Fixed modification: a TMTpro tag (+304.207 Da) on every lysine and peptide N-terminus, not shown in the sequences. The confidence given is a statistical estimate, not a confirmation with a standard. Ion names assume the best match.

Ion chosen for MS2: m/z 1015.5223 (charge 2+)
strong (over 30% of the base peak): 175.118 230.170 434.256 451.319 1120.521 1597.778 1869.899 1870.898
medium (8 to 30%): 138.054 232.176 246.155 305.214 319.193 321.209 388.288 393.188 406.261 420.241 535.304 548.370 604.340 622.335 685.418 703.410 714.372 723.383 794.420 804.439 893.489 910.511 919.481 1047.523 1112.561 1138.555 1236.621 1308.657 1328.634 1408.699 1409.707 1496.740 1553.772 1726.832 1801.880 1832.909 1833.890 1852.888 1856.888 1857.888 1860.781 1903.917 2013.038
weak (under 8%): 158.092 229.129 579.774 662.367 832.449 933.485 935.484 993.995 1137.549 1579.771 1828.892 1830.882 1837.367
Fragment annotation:
  175.118 y1
  246.155 y2
  604.340 y6
  703.410 y7
  832.449 y8
  919.481 y9
  1137.549 y10
  1236.621 y11
  1408.699 y13
  434.256 b1
  535.304 b2
  622.335 b3
  723.383 b4
  794.420 b5
  893.489 b6
  158.092 y1-NH3
  229.129 y2-NH3
  1120.521 y10-NH3
  406.261 a1
  305.214 whole tag
Putative IDs:
  ETSTAVW(diox)SEVSATVAR: probable, 90%
Modifications: dioxidation on W7; Elemental formula: C80[13C]7H141N21[15N]2O32; Monoisotopic mass: 2029.0289 Da; Mass error: +0.6 ppm; Backbone bonds with an ion: 12 of 15; Taxon: Mus musculus; Measured neutral mass: 2029.030 Da

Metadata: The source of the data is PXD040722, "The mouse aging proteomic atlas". Organism of origin: Mus musculus. The sample: strain: C57BL/6J; genotype: wild type; mixed in run: ages 6, 15, 24 and 30 months. Cleaved with trypsin. Instrument for these spectra: Orbitrap Fusion Lumos.